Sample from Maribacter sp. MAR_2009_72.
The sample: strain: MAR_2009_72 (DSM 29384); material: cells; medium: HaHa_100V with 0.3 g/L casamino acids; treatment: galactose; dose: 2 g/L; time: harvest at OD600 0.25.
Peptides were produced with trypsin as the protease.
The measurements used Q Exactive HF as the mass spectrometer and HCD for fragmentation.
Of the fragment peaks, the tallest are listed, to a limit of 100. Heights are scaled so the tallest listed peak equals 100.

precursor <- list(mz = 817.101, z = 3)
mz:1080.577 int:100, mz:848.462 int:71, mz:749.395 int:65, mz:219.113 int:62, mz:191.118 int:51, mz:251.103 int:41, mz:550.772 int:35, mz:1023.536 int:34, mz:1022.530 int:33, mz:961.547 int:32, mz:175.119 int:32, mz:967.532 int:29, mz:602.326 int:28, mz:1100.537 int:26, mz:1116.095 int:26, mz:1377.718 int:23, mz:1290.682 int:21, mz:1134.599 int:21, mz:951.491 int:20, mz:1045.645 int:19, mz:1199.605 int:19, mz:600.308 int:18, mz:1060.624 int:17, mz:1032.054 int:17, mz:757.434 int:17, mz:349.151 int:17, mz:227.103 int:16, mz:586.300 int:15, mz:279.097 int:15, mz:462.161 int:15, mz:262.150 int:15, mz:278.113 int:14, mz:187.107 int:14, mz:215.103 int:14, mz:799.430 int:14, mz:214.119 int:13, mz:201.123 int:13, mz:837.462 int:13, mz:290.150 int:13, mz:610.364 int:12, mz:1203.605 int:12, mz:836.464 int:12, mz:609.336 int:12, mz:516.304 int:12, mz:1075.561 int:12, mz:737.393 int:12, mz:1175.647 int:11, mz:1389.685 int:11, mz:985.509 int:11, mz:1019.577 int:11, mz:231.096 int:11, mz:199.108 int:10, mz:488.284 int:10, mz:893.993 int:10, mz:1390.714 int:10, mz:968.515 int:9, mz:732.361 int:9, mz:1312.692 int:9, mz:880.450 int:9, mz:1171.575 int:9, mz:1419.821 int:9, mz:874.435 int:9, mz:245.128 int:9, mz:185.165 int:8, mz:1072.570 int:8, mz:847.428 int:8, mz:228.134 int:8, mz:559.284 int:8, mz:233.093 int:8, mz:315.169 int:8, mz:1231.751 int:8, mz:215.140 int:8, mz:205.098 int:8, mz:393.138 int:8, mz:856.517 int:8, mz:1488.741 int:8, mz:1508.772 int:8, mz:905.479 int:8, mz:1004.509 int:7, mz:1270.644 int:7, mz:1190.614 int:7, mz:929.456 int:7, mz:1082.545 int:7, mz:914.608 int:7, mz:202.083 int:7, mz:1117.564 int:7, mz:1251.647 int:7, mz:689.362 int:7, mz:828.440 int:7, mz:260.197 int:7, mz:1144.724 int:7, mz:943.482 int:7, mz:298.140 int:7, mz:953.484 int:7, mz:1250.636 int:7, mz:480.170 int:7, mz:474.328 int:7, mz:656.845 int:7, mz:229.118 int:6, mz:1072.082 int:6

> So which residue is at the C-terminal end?
R = arginine.

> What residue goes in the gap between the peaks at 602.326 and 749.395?
The difference is 147.069, which corresponds to phenylalanine (F), residue mass 147.068.

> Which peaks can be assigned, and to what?
175.119: y1 +R, 488.284: y4 +ALE, 602.326: y5 +N, 749.395: y6 +F, 848.462: y7 +V, 961.547: y8 +I, 1060.624: y9 +V, 1175.647: y10 +D, 1290.682: y11 +D, 837.462: y14 2+ +NRI, 893.993: y15 2+ +L, 967.532: y16 2+ +F, 1032.054: y17 2+ +E, 1080.577: y18 2+ +P, 1116.095: y19 2+ +A, 219.113: b2 +AF, 290.150: b3 +A, 1389.685: b12, 1488.741: b13 +V, 732.361: y6-NH3, 828.440: y14-H2O 2+, 1023.536: y17-NH3 2+, 191.118: a2, 262.150: a3, 187.107: internal DV-CO, 199.108: internal PE-CO, 201.123: internal ID-CO, 215.103: internal DV, 227.103: internal PE, 228.134: internal LN, 229.118: internal ID, 298.140: internal APE

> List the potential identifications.
AFAPEFLNRIDDVIVFNALER
Reliability: near certain

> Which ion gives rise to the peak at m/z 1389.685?
m/z: 1389.685 | Ion: b12 | Description: the first 12 residues (AFAPEFLNRIDD), charge 1+

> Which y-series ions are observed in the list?
y1, y4, y5, y6, y7, y8, y9, y10, y11, y14, y15, y16, y17, y18 and y19.

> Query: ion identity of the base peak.
mz=1080.577; ion=y18 2+; description=the last 18 residues (PEFLNRIDDVIVFNALER), charge 2+